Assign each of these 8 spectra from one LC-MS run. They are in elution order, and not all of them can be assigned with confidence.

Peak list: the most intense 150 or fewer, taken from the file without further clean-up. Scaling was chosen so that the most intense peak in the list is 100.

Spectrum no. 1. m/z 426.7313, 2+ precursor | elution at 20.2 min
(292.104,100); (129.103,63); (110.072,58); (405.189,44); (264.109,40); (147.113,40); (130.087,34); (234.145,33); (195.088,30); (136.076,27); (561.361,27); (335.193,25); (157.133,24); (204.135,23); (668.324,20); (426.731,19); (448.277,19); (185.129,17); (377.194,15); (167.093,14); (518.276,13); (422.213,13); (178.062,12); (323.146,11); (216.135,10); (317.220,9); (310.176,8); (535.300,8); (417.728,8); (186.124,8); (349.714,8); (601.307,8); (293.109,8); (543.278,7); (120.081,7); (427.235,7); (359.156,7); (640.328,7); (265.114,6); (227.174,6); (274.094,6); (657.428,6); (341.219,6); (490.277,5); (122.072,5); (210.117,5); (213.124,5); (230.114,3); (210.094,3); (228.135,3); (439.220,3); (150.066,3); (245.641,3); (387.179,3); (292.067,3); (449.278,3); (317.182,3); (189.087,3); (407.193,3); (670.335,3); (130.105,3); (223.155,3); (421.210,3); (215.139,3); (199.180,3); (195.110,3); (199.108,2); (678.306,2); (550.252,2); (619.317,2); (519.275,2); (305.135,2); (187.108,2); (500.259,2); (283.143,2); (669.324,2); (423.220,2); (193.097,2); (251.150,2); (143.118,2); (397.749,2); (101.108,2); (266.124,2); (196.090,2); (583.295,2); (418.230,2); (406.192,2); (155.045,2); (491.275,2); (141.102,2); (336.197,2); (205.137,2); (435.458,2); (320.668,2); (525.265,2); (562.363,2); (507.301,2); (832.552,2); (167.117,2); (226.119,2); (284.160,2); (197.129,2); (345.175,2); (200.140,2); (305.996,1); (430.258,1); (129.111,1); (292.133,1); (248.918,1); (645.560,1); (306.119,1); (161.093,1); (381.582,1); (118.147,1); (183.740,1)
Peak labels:
  101.11 immonium K
  110.07 immonium H
  129.10 y1-H2O
  130.09 y1-NH3
  130.11 y1-H2O+i
  147.11 y1
  155.05 b2
  161.09 TS-CO internal
  189.09 TS internal
  197.13 IT-H2O internal
  199.18 II-CO internal
  215.14 IT internal
  216.14 y2-H2O
  223.16 HI-CO internal
  227.17 II internal
  234.15 y2
  251.15 HI internal
  264.11 a3
  265.11 a3+i
  274.09 b3-H2O
  292.10 b3
  293.11 b3+i
  317.18 y3-H2O
  335.19 y3
  336.20 y3+i
  349.71 y6²⁺
  377.19 a4
  387.18 b4-H2O
  405.19 b4
  406.19 b4+i
  417.73 prec-H2O²⁺
  418.23 prec-H2O²⁺+i
  426.73 prec²⁺
  427.24 prec²⁺+i
  448.28 y4
  449.28 y4+i
  490.28 a5
  500.26 b5-H2O
  518.28 b5
  519.28 b5+i
  561.36 y5
  562.36 y5+i
  601.31 b6-H2O
  619.32 b6
Sequences that fit:
* GN[-17.0265]HIITSK (0.75)

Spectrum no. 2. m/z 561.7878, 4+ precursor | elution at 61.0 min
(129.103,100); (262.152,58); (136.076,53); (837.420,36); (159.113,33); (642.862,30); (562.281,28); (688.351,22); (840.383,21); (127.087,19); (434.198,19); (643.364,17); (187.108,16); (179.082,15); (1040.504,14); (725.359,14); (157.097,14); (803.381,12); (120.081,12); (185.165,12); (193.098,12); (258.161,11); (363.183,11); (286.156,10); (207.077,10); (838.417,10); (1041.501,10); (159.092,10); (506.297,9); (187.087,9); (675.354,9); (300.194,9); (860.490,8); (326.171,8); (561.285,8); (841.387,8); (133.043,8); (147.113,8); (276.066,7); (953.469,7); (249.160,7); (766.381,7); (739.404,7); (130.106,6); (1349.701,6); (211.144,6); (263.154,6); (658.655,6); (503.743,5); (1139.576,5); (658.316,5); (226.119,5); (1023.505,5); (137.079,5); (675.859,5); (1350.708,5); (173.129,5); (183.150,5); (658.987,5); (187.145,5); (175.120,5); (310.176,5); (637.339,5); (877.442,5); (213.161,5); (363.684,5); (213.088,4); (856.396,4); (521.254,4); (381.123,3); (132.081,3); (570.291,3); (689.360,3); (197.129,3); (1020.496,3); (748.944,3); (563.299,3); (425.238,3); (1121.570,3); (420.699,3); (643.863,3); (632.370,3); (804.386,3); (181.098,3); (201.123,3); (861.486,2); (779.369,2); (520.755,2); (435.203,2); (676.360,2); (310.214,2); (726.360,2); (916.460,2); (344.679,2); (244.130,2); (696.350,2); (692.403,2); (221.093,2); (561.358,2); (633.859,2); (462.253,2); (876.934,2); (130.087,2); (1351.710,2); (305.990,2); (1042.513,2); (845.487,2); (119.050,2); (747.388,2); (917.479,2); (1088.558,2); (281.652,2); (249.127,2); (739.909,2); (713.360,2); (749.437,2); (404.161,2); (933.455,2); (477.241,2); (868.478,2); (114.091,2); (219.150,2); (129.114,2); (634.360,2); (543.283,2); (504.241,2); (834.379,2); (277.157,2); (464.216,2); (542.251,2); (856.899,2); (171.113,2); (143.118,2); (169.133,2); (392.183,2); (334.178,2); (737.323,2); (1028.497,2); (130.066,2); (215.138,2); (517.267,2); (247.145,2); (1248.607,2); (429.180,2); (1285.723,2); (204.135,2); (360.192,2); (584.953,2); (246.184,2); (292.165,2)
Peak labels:
  129.10 a2
  129.11 immonium R
  133.04 immonium C(cam)
  136.08 immonium Y
  137.08 immonium Y+i
  143.12 LG-CO internal
  157.10 b2
  159.11 VS-CO internal
  171.11 LG internal
  173.13 SI-CO internal
  175.12 y1
  183.15 PL-CO internal
  185.17 VL-CO internal
  187.11 VS internal
  193.10 GY-CO internal
  201.12 SI internal
  211.14 PL internal
  213.16 VL internal
  221.09 GY internal
  244.13 DK internal
  262.15 y2
  263.15 y2+i
  276.07 C[+57.0215]D internal
  281.65 y5²⁺
  292.17 YK internal
  300.19 LVS internal
  310.21 PLV internal
  334.18 LGY internal
  363.18 y6²⁺
  363.68 y6²⁺+i
  381.12 GYC[+57.0215] internal
  392.18 IDY internal
  404.16 C[+57.0215]DK internal
  420.70 y7²⁺
  434.20 y4
  435.20 y4+i
  464.22 DYKG internal
  477.24 y8²⁺
  520.76 y9²⁺
  521.25 y9²⁺+i
  543.28 b10-H2O²⁺
  561.29 prec⁴⁺
  570.29 y10²⁺
  584.95 y15³⁺
  658.32 y17³⁺
  658.66 y17³⁺+i
  658.99 y17³⁺+2i
  675.35 y12²⁺
  675.86 y12²⁺+i
  676.36 y12²⁺+2i
  725.36 y6
  726.36 y6+i
  739.40 y13²⁺
  739.91 y13²⁺+i
  840.38 y7
  841.39 y7+i
  876.93 y15²⁺
  877.44 y15²⁺+i
  953.47 y8
  1040.50 y9
  1041.50 y9+i
  1042.51 y9+2i
  1121.57 y10-H2O
  1139.58 y10
  1349.70 y12
  1350.71 y12+i
  1351.71 y12+2i
Sequences that fit:
* GVLGYC[+57.0215]DKPLVSIDYKGDSR at M+2 (0.99)

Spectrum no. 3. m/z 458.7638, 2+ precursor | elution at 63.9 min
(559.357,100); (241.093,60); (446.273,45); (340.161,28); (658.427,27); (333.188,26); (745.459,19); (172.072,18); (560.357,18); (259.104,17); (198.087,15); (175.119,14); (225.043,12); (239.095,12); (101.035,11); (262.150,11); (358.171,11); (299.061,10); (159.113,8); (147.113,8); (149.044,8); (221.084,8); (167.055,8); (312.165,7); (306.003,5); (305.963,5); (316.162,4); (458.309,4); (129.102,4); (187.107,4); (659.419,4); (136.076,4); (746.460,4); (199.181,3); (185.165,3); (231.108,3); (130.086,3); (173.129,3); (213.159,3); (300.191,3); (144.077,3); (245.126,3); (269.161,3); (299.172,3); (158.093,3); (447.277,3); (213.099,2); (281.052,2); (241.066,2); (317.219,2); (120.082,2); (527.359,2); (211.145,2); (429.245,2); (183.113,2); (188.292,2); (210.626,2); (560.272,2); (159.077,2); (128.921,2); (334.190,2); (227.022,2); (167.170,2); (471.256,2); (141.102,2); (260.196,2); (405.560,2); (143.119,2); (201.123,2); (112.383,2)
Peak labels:
  101.04 b1
  144.08 a2
  158.09 y1-NH3
  159.08 AS internal
  159.11 SV-CO internal
  172.07 b2
  175.12 y1
  185.17 VL-CO internal
  187.11 SV internal
  213.16 VL internal
  231.11 a3
  241.09 b3-H2O
  245.13 y2-NH3
  259.10 b3
  262.15 y2
  300.19 SVL internal
  316.16 y3-NH3
  333.19 y3
  334.19 y3+i
  340.16 b4-H2O
  358.17 b4
  429.25 y4-NH3
  446.27 y4
  447.28 y4+i
  471.26 b5
  559.36 y5
  560.36 y5+i
  658.43 y6
  745.46 y7
  746.46 y7+i
Sequences that fit:
* [+43.0058]-GASVLLASR (0.90)

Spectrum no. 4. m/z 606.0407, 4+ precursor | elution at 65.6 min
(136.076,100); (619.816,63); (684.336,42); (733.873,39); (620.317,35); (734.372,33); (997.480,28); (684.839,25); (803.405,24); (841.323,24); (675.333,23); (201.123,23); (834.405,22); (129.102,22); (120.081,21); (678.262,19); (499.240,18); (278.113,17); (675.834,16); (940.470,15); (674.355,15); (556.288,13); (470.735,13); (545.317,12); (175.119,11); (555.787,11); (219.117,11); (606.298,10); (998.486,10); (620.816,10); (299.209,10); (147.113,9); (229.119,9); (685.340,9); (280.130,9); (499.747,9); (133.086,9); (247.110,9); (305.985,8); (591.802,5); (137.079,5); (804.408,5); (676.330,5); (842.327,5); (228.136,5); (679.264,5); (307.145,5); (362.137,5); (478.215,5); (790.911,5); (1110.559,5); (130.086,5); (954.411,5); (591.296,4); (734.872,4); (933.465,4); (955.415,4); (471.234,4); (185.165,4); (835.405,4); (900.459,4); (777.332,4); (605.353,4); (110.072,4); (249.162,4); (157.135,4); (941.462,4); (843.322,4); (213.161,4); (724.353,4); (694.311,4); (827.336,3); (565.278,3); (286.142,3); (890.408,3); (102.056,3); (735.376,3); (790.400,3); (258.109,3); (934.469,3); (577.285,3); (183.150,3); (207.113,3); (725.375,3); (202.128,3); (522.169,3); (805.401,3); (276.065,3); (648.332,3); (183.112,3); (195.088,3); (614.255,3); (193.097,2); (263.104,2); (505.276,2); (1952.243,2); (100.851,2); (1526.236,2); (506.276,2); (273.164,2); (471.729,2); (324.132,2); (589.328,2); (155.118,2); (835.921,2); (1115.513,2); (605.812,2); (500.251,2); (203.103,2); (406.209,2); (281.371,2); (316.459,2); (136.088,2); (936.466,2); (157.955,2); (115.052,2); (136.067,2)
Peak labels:
  102.06 immonium E
  110.07 immonium H
  115.05 GG internal
  136.08 immonium Y
  137.08 immonium Y+i
  175.12 y1
  183.11 b2-CH4SO
  185.17 IV-CO internal
  195.09 GH internal
  201.12 VE-CO internal
  202.13 VE-CO internal+i
  213.16 IV internal
  219.12 a2
  229.12 VE internal
  247.11 b2
  258.11 EGA internal
  273.16 y5²⁺
  276.07 DC[+57.0215] internal
  286.14 VEG internal
  324.13 GHE internal
  362.14 b3
  470.74 y8²⁺
  471.23 y8²⁺+i
  499.24 y9²⁺
  522.17 b4
  545.32 y5
  555.79 y10²⁺
  556.29 y10²⁺+i
  591.30 y11²⁺
  591.80 y11²⁺+i
  619.82 y12²⁺
  620.32 y12²⁺+i
  620.82 y12²⁺+2i
  674.36 y6
  675.33 y13-H2O²⁺
  675.83 y13-H2O²⁺+i
  676.33 y13-H2O²⁺+2i
  678.26 b6
  679.26 b6+i
  684.34 y13²⁺
  684.84 y13²⁺+i
  685.34 y13²⁺+2i
  733.87 y14²⁺
  734.37 y14²⁺+i
  734.87 y14²⁺+2i
  735.38 y14²⁺+3i
  790.40 y15²⁺
  803.41 y7
  804.41 y7+i
  841.32 b7
  842.33 b7+i
  890.41 b8-CH4SO
  900.46 y17²⁺
  940.47 y8
  941.46 y18-NH3²⁺
  954.41 b8
  955.42 b8+i
  997.48 y9
  998.49 y9+i
  1110.56 y10
Sequences that fit:
* M[+15.9949]VDC[+57.0215]VGYIVEGALGHEEGGKQR at M+1 (0.99)

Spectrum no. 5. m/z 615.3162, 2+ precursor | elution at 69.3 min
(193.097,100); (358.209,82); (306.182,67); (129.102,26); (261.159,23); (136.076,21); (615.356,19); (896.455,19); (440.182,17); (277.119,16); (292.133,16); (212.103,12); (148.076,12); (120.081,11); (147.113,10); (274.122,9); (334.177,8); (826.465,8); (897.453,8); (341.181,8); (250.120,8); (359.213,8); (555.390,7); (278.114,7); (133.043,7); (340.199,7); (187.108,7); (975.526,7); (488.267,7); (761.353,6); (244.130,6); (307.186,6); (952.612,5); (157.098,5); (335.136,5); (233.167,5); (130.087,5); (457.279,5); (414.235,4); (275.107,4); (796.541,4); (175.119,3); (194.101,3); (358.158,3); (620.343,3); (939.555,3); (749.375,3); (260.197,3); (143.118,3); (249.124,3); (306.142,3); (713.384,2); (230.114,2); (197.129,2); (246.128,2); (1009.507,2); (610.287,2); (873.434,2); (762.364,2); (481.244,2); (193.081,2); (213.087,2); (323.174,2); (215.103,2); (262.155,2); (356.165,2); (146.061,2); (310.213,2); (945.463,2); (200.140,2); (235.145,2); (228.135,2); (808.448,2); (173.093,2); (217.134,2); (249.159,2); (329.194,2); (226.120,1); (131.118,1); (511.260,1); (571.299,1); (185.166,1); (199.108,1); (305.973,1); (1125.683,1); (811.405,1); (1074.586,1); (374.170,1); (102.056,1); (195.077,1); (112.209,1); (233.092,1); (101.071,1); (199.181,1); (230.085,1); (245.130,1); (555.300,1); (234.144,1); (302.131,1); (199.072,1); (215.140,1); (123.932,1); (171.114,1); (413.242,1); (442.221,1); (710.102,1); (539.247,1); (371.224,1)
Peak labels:
  102.06 immonium E
  120.08 immonium F
  129.10 y1-H2O
  130.09 y1-NH3
  136.08 immonium Y
  147.11 y1
  193.10 a1
  194.10 a1+i
  197.13 VP internal
  212.10 PN internal
  244.13 y2-NH3
  245.13 y2-NH3+i
  249.12 FE-CO internal
  261.16 y2
  277.12 FE internal
  306.18 a2
  307.19 a2+i
  334.18 b2
  340.20 y3-H2O
  341.18 y3-NH3
  358.21 y3
  359.21 y3+i
  440.18 FEY internal
  457.28 y4
  481.24 b3
  539.25 FEYV internal
  610.29 b4
  620.34 y5
  896.46 y7
  897.45 y7+i
Sequences that fit:
* [+57.0215]-YIFEYVPNK (0.75)

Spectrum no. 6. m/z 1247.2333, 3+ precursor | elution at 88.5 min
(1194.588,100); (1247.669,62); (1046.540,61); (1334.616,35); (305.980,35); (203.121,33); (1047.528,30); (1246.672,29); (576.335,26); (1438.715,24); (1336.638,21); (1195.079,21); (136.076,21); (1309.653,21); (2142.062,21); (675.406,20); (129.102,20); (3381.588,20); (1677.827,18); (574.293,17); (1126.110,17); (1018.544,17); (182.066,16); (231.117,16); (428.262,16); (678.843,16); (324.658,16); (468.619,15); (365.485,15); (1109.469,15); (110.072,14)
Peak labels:
  129.10 y1-H2O
  136.08 immonium Y
  203.12 a2
  231.12 b2
  576.34 y5
  675.41 y6
  1018.54 y9
  1309.65 y11
  1438.72 y12
Sequences that fit:
* MVDTC[+57.0215]AGEIDAISPYYYSTYEQYDEVVVSDKK at M+1 (0.60)

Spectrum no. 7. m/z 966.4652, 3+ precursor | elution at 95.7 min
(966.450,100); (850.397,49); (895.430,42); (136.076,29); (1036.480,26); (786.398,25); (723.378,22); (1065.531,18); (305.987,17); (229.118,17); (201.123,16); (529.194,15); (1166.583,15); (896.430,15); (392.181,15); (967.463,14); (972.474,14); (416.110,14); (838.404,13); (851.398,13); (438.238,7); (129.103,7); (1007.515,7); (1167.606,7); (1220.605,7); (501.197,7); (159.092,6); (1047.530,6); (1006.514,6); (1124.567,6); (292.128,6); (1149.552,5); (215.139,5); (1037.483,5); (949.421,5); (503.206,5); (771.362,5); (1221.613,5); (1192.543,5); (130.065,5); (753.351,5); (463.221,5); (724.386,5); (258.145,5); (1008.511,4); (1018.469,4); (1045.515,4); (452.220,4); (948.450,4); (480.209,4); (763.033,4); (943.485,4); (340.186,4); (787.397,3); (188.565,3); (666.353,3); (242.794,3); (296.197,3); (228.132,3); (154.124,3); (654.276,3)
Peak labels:
  129.10 y1-H2O
  136.08 immonium Y
  159.09 immonium W
  201.12 a2
  229.12 b2
  392.18 b3
  463.22 b4
  480.21 y4
  753.35 y7
  786.40 y8-CH4SO
  787.40 y8-CH4SO+i
  850.40 y8
  851.40 y8+i
  972.47 y9-CH4SO
  1018.47 y9-H2O
  1036.48 y9
  1037.48 y9+i
  1149.55 y10
  1192.54 b11
  1220.61 y11
  1221.61 y11+i
Sequences that fit:
* DIYAC[+57.0215]GDVAQVGNISLAIWPSSVEM[+15.9949]GK at M+1 (0.75)
* DIYAC[+57.0215]GDVAQVGN[+0.9840]ISLAIWPSSVEM[+15.9949]GK (0.10)

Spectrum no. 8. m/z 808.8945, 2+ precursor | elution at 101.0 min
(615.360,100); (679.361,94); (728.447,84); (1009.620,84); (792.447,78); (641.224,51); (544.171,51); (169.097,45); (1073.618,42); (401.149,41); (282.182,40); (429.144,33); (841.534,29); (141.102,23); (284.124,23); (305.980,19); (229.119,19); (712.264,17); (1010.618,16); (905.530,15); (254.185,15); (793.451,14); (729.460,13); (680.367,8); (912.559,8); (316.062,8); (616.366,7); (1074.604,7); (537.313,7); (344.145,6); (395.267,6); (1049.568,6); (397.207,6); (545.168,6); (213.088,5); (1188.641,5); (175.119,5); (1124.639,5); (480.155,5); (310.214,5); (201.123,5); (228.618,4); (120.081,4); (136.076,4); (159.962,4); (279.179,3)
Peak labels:
  120.08 immonium F
  141.10 PA-CO internal
  169.10 PA internal
  175.12 y1
  201.12 DI-CO internal
  213.09 DP internal
  229.12 DI internal
  282.18 PAI internal
  284.12 DPA internal
  316.06 b3
  344.15 DID internal
  395.27 PAIL internal
  397.21 IDPA internal
  401.15 a4
  429.14 b4
  537.31 y9²⁺
  544.17 b5
  615.36 y5-CH4SO
  616.37 y5-CH4SO+i
  641.22 b6
  679.36 y5
  680.37 y5+i
  712.26 b7
  728.45 y6-CH4SO
  792.45 y6
  793.45 y6+i
  841.53 y7-CH4SO
  905.53 y7
  1009.62 y9-CH4SO
  1010.62 y9-CH4SO+i
  1073.62 y9
  1188.64 y10
Sequences that fit:
* C[+39.9949]GDIDPAILPFLM[+15.9949]R (0.70)

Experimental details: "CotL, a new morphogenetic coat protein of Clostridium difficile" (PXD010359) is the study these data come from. Source species: Clostridioides difficile 630. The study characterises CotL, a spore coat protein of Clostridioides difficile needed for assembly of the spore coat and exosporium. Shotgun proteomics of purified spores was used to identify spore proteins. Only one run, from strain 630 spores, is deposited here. Proteins were cut into peptides with trypsin. The peptide ions were fragmented by HCD; the mass spectrometer was Q Exactive HF.